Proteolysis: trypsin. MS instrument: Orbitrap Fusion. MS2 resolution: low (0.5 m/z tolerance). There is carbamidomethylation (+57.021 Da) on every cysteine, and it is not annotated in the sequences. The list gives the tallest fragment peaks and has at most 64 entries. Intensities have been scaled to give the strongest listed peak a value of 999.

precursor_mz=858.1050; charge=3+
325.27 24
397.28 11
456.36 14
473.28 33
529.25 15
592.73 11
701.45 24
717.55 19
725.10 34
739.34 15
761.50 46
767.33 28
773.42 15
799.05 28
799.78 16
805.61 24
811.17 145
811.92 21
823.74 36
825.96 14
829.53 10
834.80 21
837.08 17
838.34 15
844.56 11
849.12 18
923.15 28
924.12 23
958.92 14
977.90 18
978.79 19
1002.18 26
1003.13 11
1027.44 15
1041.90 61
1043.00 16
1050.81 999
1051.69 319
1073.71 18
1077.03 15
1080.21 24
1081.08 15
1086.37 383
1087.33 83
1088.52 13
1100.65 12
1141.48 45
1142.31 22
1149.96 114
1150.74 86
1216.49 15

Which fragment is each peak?
- 1050.81: y18++
- 1086.37: y19++
- 811.17: y21+++
- 1149.96: y20++ or b21++
- 473.28: b5
- 923.15: y15++
- 1002.18: y17++

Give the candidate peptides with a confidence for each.
AAMQAPSAGNQRPWEFIVVEDKK
Reliability: 0.99